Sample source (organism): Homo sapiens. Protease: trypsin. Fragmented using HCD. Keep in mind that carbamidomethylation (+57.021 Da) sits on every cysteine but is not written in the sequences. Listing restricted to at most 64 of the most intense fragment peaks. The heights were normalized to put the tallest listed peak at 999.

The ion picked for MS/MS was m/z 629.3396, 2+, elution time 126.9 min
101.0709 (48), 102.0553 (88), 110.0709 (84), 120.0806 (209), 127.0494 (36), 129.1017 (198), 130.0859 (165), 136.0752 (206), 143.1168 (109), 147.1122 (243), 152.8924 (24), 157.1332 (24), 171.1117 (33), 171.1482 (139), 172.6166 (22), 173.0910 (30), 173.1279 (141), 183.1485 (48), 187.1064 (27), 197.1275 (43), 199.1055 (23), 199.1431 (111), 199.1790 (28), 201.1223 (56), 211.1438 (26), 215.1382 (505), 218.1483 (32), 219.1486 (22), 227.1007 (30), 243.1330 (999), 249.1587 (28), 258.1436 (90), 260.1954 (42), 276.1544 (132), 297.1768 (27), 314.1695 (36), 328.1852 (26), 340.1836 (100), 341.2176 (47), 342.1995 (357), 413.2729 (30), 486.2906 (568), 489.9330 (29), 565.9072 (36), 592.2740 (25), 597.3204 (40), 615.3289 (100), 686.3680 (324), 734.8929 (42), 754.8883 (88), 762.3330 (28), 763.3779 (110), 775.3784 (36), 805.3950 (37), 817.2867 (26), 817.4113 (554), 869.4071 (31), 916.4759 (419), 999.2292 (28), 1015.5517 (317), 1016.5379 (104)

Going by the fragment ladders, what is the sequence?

The precursor sits at m/z 629.3396 with charge 2+, so the neutral mass is 1256.665 Da.

Beginning at water plus a proton (19.018), read the y ions from the C-terminus:
y1 147.1122: +128.0944 = K
y2 276.1544: +129.0422 = E
y4 486.2906: +210.1362 = tentatively L/I + P, order unknown
y5 615.3289: +129.0383 = E
y6 686.3680: +71.0391 = A
y7 817.4113: +131.0433 = M
y8 916.4759: +99.0646 = V
y9 1015.5517: +99.0758 = V
MH+ minus the last y ion: 242.12 = tentatively E + L/I, or K + N, or N + Q, order unknown

b ions in order from the N-terminus, measured from a proton (1.007):
b2 243.1330: +242.1257 = tentatively E + L/I, or K + N, order unknown
b3 342.1995: +99.0665 = V

Combined: [242.1257 Da]VVMAE[210.1362 Da]EK. These steps give only the mass of each gap.

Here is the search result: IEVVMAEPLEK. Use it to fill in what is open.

242.1257: IE, 242.127 by calculation
210.1362: PL, 210.137 by calculation
The whole peptide comes to 1256.669 Da, against 1256.665 measured.

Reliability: 99%
Marked peaks:
| m/z | ion |
|---|---|
| 102.06 | immonium E |
| 129.10 | y1-H2O |
| 130.09 | y1-NH3 |
| 147.11 | y1 |
| 171.15 | int VV-CO |
| 183.15 | int PL-CO |
| 199.11 | int EP-CO |
| 199.14 | int VV |
| 211.14 | int PL |
| 215.14 | a2 |
| 227.10 | int EP |
| 243.13 | b2 |
| 258.14 | y2-H2O |
| 276.15 | y2 |
| 328.19 | int EVV |
| 340.18 | int EPL |
| 342.20 | b3 |
| 486.29 | y4 |
| 597.32 | y5-H2O |
| 615.33 | y5 |
| 686.37 | y6 |
| 817.41 | y7 |
| 916.48 | y8 |
| 1015.55 | y9 |